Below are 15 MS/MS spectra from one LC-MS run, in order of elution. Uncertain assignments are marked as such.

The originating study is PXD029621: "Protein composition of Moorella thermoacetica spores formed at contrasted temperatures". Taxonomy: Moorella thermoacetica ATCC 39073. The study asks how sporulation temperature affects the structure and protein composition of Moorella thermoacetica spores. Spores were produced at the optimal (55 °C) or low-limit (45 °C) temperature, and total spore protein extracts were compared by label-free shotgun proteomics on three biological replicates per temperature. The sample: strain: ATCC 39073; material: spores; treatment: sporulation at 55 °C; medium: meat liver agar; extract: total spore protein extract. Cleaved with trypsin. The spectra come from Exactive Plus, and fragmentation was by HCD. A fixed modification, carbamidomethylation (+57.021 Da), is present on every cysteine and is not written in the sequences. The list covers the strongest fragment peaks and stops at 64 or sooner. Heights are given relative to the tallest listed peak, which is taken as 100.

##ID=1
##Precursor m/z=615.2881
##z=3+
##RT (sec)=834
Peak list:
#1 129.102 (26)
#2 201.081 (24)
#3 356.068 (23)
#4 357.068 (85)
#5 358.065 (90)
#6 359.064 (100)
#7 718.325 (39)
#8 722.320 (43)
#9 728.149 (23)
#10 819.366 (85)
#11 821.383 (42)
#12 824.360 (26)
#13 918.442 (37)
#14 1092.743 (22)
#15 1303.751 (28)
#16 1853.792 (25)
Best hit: no peptide assigned

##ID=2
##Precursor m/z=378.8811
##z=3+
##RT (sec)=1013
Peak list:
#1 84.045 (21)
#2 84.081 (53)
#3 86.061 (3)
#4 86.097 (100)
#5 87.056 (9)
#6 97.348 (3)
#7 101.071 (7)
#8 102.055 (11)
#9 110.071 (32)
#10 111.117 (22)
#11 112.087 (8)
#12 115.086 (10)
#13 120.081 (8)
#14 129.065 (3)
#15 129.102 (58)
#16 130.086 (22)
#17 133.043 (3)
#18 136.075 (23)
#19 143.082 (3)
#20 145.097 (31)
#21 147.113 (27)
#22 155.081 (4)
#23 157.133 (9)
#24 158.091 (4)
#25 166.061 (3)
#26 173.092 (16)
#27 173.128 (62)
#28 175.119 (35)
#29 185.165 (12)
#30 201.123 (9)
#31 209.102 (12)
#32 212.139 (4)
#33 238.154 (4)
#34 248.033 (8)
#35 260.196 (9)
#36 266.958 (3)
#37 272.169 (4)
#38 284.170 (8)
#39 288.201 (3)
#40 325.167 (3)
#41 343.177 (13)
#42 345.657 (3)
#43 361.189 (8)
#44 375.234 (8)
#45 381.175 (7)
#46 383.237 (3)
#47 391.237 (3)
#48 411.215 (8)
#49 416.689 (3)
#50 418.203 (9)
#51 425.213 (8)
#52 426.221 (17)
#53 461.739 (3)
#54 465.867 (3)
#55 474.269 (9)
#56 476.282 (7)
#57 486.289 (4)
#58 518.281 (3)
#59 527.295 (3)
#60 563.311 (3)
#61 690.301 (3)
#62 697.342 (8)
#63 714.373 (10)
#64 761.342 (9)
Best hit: not identified

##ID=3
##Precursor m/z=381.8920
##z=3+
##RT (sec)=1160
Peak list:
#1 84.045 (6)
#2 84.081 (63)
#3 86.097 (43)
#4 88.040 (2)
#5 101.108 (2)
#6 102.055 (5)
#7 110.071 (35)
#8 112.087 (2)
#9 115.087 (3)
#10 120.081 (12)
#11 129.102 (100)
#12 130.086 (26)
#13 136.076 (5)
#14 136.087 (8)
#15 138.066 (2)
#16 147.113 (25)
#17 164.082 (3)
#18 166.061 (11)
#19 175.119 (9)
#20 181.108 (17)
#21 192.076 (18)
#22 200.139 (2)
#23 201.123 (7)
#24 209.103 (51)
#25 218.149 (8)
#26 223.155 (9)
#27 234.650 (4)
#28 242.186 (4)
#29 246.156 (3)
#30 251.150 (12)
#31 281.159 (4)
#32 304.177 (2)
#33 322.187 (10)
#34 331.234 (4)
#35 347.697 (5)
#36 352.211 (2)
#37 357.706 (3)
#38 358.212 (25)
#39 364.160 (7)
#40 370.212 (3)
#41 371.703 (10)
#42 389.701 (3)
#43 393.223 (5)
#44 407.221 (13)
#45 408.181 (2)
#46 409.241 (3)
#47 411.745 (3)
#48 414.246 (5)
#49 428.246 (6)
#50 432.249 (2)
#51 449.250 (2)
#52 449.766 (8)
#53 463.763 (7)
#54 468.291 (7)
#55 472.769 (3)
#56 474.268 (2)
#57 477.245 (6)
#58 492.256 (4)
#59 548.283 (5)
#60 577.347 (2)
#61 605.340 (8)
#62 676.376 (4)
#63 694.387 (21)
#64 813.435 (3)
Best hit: no confident match

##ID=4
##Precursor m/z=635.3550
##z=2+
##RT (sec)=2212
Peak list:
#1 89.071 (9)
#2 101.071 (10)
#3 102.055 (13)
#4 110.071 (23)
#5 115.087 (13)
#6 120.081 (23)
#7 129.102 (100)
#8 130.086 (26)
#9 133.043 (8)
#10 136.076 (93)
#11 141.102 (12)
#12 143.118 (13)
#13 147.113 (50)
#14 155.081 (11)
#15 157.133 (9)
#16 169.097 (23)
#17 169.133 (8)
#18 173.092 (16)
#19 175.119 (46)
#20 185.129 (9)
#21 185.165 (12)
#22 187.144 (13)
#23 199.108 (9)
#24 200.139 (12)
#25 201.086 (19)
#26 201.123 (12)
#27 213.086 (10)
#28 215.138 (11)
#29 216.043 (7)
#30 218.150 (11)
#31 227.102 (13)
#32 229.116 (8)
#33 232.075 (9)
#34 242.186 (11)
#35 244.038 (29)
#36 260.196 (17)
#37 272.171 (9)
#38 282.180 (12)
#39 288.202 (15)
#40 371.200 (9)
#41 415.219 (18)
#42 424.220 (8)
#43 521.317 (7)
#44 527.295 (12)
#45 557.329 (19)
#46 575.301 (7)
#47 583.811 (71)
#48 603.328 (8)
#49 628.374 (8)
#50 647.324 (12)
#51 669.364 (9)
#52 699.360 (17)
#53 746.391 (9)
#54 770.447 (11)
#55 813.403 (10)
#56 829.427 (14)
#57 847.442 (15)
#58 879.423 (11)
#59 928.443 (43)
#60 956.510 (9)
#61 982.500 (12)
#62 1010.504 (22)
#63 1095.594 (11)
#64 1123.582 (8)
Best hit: RGVGYNVTYLK
Chance of being right: 70%
Not ruled out: another sequence or form [30%]
Labelled peaks:
  129.102 y1-H2O
  136.076 immonium Y
  147.113 y1
  130.086 y1-NH3
  1010.504 b9
  415.219 b8-H2O 2+
  260.196 y2
  847.442 b8
  829.427 b8-H2O
  647.324 b6
  1095.594 a10
  242.186 y2-H2O
  746.391 b7
  424.220 b8 2+
  1123.582 b10

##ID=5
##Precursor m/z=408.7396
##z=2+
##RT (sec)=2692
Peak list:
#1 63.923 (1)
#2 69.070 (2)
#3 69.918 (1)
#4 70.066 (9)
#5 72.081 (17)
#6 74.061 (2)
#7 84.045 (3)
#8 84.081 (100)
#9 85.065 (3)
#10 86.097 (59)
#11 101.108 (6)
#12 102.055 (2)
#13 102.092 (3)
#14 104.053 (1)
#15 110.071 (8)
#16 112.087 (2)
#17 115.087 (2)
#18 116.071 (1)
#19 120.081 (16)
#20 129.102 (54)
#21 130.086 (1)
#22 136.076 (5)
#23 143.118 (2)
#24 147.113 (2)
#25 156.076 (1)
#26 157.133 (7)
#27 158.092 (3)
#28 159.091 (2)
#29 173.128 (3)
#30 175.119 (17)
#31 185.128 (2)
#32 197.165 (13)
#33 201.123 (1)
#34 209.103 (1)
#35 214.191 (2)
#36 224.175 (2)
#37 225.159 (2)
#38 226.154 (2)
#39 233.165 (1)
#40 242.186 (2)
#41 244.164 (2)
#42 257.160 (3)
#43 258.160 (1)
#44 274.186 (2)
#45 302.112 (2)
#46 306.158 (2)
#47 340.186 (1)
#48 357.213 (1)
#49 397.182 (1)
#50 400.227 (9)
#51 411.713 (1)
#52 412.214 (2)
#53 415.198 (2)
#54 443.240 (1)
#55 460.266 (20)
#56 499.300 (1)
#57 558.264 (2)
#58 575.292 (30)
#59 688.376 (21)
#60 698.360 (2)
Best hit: unassigned

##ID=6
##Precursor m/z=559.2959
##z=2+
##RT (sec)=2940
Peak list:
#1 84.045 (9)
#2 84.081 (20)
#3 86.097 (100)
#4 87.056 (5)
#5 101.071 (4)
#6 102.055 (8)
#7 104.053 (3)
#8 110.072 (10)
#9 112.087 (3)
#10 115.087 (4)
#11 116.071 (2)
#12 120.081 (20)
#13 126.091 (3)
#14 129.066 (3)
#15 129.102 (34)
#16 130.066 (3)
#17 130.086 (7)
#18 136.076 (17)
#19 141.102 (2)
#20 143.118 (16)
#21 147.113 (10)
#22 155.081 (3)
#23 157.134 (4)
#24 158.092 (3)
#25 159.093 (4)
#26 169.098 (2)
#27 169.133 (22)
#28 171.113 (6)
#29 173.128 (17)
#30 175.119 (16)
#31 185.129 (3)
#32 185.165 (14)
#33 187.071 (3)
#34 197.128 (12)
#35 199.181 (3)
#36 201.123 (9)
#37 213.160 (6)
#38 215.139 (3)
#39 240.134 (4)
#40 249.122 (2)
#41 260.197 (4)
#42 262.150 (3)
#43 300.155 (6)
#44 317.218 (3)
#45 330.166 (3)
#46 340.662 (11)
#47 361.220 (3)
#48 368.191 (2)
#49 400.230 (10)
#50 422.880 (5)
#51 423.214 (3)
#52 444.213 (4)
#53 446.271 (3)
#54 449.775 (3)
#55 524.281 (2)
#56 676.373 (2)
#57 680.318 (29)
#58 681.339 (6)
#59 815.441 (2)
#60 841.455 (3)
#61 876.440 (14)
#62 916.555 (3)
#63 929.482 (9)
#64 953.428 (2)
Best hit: AGIPVPYMNR
Chance of being right: 40%
Not ruled out: another sequence or form [60%]
Labelled peaks:
  86.097 immonium L/I
  680.318 y5
  136.076 immonium Y
  175.119 y1
  876.440 y7
  340.662 y5 2+
  87.056 immonium N
  101.071 a2
  158.092 y1-NH3
  112.087 immonium R-NH3
  129.066 b2
  104.053 immonium M

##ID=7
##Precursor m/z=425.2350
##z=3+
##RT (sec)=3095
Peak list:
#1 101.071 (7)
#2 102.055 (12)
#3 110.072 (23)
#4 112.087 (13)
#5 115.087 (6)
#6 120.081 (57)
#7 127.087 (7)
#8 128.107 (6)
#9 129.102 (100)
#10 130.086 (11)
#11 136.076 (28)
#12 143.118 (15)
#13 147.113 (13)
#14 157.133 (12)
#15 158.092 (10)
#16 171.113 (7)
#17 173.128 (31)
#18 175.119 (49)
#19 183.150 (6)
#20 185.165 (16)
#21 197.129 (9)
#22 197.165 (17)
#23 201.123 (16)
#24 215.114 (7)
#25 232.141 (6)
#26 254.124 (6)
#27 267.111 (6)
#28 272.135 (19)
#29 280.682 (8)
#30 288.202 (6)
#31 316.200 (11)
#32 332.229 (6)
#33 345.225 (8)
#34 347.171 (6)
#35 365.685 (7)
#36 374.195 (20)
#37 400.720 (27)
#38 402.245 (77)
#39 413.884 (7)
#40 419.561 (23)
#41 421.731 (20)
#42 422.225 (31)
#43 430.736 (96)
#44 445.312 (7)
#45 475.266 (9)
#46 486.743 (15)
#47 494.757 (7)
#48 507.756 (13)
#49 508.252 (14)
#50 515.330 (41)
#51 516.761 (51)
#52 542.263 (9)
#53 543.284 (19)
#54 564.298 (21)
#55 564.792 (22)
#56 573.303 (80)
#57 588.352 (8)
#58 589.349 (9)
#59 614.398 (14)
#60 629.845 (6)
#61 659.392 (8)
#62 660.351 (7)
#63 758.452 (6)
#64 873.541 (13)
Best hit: QDILAM(ox)AGLLGR
Chance of being right: 35%
Not ruled out: another sequence or form [65%]
Labelled peaks:
  175.119 y1
  515.330 y5
  419.561 p-NH3 3+
  112.087 immonium R-NH3
  158.092 y1-NH3
  345.225 y3
  101.071 a1
  215.114 y2-NH3
  232.141 y2

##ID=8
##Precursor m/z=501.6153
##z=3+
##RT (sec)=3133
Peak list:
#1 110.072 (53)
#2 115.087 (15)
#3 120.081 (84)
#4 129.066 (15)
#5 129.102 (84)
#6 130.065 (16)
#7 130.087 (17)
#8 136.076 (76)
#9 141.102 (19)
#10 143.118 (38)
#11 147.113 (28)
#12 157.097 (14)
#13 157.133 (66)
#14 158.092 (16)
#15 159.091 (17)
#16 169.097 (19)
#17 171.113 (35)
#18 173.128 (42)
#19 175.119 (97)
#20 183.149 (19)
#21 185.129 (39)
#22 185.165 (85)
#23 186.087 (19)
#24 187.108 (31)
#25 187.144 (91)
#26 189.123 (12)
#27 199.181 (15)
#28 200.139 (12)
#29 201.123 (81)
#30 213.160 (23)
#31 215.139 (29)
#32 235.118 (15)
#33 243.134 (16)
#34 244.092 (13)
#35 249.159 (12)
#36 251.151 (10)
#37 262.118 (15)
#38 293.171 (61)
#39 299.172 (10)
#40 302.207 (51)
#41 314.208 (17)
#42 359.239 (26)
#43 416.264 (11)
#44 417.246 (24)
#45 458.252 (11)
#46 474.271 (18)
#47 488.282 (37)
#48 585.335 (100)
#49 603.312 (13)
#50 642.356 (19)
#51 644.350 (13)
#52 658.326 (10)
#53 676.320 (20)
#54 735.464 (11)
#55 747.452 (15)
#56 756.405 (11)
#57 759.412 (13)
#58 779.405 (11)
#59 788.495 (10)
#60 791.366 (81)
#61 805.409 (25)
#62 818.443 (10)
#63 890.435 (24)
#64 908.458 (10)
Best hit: KVYEIDGLPALER
Chance of being right: 70%
Not ruled out: another sequence or form [30%]
Labelled peaks:
  585.335 y5
  175.119 y1
  136.076 immonium Y
  293.171 y5 2+
  488.282 y4
  805.409 b7
  417.246 y3
  158.092 y1-NH3

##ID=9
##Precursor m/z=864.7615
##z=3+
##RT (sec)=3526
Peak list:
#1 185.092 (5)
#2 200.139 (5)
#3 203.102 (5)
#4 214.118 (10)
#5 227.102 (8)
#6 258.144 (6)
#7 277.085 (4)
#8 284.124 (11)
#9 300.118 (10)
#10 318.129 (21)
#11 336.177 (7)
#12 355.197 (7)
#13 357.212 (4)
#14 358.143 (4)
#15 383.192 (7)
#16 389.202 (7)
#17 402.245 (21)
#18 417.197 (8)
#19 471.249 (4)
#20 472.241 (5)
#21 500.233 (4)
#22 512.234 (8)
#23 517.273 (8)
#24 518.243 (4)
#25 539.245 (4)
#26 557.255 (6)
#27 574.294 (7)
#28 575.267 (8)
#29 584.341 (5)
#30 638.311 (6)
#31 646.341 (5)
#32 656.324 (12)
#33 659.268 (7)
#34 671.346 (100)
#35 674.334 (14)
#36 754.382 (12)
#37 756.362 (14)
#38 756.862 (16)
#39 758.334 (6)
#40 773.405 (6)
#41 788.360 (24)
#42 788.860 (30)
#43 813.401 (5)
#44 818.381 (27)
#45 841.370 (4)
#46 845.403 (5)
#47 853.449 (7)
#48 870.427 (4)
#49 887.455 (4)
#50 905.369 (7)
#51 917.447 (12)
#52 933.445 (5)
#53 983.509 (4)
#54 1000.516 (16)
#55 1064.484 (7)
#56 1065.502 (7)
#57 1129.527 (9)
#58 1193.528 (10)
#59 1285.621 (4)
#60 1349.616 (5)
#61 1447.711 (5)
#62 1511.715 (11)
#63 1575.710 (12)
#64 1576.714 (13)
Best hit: not identified

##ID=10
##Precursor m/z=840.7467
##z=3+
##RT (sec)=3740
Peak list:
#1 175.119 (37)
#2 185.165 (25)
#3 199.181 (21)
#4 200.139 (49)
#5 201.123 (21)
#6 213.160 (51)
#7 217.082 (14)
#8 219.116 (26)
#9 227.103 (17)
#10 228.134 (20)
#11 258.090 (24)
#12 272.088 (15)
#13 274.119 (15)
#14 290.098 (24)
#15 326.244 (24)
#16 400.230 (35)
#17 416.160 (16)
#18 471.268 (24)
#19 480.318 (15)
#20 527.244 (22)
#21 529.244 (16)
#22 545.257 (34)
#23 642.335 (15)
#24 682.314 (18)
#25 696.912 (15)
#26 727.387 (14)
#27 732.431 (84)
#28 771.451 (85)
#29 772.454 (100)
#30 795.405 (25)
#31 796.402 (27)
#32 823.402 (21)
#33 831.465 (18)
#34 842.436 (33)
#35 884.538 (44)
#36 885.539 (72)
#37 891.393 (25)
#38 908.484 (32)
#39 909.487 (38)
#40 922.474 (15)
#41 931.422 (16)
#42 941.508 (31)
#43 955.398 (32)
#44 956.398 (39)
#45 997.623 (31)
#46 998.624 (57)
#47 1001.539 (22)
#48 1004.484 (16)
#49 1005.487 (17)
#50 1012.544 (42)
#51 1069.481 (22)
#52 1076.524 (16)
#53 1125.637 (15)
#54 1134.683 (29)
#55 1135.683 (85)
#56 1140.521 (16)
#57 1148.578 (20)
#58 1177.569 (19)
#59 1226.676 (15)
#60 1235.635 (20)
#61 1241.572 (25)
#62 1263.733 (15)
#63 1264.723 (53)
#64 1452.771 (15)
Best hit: unidentified
Several fragments fit a peptide of similar m/z: TDAKEHLLPLLSWR (2+), giving y1 175.119, b2 217.082, b5 545.257, b6 682.314, y6 771.451, b7 795.405, y7 884.538, b8 908.484, y8 997.623, y9 1134.683

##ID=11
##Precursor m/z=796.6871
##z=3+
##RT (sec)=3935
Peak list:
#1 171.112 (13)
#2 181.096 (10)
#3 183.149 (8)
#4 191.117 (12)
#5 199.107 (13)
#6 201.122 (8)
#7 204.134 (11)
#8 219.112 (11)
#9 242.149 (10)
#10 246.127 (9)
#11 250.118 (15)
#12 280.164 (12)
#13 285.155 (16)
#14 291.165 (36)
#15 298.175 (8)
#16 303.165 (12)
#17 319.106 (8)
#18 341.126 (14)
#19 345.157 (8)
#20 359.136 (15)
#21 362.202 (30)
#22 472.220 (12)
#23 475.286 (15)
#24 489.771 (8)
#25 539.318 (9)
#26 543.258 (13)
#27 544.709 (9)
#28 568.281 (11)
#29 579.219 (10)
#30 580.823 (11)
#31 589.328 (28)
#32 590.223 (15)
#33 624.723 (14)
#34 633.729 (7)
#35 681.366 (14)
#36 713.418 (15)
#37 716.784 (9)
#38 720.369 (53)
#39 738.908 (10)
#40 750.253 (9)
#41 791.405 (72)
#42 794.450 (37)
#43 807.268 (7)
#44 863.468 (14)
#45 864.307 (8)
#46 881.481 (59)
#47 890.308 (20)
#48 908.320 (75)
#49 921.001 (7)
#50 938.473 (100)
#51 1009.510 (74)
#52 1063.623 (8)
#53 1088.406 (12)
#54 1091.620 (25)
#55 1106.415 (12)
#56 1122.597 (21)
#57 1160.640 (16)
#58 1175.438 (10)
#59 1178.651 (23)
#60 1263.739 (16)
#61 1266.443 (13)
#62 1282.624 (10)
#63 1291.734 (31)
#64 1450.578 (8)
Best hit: unassigned
Several fragments fit a peptide of similar m/z: ARNPEILSPLSLQGV (2+), giving y3 303.165, b5 568.281, b6 681.366, y7 713.418, b7 794.450, b8 881.481, b10 1091.620, b11 1178.651, b12 1291.734

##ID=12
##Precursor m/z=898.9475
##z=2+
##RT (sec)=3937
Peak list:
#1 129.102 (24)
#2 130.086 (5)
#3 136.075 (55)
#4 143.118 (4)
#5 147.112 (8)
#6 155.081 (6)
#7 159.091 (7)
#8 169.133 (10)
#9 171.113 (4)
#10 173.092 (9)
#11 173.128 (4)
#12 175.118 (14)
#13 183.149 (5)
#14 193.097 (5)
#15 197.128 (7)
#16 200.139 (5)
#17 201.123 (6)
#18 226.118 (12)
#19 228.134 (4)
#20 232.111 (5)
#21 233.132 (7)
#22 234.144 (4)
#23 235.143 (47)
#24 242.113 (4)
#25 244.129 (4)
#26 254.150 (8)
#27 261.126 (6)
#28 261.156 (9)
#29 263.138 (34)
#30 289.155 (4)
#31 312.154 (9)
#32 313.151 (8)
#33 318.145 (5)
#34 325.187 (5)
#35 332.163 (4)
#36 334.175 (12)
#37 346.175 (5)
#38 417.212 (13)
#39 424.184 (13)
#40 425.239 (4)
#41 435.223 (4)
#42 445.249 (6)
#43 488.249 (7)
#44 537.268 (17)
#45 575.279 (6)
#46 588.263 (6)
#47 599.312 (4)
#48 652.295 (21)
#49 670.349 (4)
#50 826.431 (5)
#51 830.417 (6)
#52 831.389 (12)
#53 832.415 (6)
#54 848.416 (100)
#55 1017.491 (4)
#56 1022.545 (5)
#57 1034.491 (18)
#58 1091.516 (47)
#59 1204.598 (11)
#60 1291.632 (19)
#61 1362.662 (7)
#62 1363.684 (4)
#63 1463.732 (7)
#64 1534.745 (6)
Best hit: unidentified

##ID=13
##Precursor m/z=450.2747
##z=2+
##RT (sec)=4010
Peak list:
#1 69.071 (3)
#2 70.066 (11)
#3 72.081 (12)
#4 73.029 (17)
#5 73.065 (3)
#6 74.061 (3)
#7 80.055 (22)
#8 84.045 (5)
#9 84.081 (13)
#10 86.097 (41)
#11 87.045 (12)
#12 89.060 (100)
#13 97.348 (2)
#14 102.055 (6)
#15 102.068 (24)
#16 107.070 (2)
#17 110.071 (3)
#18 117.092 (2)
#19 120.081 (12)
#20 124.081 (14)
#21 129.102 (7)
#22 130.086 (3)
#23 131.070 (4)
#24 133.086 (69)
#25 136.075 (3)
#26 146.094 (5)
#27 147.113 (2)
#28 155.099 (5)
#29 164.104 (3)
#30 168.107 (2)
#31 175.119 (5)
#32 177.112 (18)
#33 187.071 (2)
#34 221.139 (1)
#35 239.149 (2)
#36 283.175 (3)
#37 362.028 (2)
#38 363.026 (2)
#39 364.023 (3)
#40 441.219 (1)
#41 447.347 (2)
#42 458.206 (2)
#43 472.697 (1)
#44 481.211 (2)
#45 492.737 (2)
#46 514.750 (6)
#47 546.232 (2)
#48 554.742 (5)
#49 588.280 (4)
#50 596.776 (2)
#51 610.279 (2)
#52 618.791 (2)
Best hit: no peptide assigned

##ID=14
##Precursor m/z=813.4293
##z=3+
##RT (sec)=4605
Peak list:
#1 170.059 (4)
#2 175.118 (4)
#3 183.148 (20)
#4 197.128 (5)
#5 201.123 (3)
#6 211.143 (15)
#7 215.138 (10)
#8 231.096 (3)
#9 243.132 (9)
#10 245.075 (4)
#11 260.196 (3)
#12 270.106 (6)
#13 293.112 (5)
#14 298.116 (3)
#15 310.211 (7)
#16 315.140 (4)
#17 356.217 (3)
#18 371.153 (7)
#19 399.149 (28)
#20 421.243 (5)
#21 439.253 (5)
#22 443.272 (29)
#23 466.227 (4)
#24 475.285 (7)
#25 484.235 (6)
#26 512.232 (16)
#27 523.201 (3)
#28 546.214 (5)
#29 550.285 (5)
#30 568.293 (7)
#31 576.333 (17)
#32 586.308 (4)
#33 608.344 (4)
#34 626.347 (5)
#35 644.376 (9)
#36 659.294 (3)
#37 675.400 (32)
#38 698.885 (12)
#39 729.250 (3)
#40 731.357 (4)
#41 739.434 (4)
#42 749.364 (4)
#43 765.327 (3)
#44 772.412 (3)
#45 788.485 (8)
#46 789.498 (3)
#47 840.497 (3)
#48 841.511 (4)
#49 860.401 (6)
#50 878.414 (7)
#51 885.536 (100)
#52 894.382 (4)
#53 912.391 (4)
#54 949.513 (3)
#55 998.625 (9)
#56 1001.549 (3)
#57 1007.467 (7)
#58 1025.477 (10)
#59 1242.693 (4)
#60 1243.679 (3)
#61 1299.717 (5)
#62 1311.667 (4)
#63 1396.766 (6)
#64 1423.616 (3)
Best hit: not identified

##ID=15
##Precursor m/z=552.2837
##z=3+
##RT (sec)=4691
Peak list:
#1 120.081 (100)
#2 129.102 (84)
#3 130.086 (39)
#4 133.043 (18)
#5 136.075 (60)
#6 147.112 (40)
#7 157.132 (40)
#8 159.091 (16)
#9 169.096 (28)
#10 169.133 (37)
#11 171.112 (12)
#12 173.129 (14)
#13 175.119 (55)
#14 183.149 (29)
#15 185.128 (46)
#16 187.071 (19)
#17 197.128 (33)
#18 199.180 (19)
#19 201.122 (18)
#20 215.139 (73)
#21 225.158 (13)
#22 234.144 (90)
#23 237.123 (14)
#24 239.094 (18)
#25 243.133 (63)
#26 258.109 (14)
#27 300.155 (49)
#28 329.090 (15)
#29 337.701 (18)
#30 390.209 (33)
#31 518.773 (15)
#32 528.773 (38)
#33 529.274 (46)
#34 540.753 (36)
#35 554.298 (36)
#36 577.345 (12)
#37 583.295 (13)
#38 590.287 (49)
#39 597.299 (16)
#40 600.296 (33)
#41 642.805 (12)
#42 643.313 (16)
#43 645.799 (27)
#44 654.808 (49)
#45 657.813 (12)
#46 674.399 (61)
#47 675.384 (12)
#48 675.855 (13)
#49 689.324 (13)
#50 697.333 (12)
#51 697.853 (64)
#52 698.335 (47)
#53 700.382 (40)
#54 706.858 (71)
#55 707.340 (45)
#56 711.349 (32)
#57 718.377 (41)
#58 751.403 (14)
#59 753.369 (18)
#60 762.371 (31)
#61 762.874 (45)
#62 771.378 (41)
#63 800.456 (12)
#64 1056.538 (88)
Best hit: unidentified